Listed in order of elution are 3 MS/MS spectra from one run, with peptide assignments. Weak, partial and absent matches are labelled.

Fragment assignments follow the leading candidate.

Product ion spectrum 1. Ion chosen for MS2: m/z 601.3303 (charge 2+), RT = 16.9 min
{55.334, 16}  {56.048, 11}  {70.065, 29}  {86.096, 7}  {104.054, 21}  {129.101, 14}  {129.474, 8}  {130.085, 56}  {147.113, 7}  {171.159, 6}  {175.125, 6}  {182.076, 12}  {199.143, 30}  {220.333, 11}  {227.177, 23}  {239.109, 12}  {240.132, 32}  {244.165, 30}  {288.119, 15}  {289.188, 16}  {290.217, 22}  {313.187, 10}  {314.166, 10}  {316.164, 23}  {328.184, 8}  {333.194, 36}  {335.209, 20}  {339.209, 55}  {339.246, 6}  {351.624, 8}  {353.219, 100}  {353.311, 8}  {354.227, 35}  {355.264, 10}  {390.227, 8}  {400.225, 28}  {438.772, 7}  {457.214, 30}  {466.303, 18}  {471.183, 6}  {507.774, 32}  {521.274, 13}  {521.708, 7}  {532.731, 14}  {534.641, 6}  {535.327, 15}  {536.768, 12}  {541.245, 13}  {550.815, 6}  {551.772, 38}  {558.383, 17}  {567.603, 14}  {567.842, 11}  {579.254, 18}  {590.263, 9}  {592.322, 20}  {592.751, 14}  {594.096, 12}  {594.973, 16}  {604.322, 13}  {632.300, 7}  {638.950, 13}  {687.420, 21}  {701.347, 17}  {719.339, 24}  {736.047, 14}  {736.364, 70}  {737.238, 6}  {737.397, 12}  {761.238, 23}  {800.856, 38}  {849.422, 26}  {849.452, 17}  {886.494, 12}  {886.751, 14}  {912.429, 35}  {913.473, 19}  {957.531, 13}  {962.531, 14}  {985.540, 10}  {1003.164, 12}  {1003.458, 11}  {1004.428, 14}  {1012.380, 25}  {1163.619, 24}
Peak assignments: {"147.113": "y1", "289.188": "y3", "521.274": "y5", "736.364": "y7", "849.452": "y8", "962.531": "y9", "240.132": "b2", "353.219": "b3", "466.303": "b4", "913.473": "b8", "129.101": "y1-H2O", "130.085": "y1-NH3", "632.300": "y6-NH3", "316.164": "y6-H2O++", "719.339": "y7-NH3", "335.209": "b3-H2O", "535.327": "b5-H2O", "592.322": "p-H2O++", "86.096": "L/I immonium", "104.054": "M immonium"}
Candidate peptides:
1) (pyro)-QKLISQMTAAK, probability 99%
Precursor mass error: -6.3 ppm

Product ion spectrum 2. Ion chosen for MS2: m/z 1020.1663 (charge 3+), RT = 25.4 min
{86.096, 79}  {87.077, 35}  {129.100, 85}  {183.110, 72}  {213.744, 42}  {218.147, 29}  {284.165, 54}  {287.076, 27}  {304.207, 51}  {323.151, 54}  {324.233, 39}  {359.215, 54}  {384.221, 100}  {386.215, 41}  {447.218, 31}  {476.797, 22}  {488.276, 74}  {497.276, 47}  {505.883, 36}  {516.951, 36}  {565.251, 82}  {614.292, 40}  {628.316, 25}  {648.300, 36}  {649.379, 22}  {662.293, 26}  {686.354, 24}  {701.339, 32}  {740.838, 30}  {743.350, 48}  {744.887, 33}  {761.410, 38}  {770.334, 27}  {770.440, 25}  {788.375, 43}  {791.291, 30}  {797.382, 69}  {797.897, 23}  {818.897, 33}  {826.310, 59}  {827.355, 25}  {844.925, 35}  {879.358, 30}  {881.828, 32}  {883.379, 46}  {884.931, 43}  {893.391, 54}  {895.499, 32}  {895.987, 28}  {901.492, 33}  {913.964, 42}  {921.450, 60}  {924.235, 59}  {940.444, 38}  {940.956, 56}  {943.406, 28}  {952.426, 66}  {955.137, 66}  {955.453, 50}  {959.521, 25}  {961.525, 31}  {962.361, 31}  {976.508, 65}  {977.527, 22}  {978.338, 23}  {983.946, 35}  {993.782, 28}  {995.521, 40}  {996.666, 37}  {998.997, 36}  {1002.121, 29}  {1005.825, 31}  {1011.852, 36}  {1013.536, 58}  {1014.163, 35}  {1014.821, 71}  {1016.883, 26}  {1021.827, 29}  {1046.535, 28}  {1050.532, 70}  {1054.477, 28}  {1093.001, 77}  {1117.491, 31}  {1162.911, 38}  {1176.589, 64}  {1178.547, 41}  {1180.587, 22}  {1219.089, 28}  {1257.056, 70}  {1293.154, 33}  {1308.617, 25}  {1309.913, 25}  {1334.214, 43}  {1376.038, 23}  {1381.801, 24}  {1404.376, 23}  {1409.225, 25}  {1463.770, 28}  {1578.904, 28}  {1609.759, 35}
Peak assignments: nothing assigned
Candidate peptides: none found

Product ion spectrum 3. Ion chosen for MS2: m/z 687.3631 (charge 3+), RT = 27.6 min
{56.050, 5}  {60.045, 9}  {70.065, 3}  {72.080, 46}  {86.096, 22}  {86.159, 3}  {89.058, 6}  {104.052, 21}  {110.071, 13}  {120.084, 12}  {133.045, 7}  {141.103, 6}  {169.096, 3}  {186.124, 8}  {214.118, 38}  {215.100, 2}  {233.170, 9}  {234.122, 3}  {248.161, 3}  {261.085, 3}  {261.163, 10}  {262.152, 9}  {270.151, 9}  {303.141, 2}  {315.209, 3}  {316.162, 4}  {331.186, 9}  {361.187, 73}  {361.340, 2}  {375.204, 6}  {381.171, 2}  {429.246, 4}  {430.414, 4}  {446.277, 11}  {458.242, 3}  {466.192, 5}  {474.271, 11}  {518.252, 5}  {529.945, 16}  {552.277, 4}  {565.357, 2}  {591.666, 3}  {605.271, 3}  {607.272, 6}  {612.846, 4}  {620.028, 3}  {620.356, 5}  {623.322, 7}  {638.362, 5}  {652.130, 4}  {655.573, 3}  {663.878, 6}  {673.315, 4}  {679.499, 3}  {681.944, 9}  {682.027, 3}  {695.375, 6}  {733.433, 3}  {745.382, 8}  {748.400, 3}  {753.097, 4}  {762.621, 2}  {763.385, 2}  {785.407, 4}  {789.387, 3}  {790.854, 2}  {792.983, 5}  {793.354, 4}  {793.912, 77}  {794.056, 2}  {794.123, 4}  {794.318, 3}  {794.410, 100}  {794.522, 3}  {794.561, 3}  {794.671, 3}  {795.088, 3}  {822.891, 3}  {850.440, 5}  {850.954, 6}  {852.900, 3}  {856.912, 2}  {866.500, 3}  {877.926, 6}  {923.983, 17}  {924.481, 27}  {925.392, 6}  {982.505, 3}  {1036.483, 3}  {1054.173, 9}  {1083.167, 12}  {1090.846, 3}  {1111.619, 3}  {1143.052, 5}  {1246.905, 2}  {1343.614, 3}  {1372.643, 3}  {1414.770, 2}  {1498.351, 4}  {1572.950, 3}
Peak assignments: {"745.382": "y13++", "793.912": "y14++", "850.440": "y15++", "923.983": "y16++", "214.118": "b2", "361.187": "b3", "474.271": "b4", "1111.619": "b10", "785.407": "y14-NH3++", "186.124": "a2", "446.277": "a4", "215.100": "internal-VD", "375.204": "internal-NFI", "638.362": "internal-PGLRVD", "70.065": "P immonium", "72.080": "V immonium", "86.096": "L/I immonium", "104.052": "M immonium", "924.481": "y16++ M+1"}
Candidate peptides:
1) VNFIPGLRVDGMDVLC(cam)VR, probability 90%
Precursor mass error: -1.6 ppm
Organism: Equus caballus

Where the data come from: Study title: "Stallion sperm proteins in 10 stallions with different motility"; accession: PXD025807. This sample is of Equus caballus origin. Conditions of this sample: material: spermatozoa; method: reversed-phase UHPLC, positive ESI, Q-TOF, auto MS/MS, label-free. Proteolytic enzyme: trypsin. Frag. method: CID.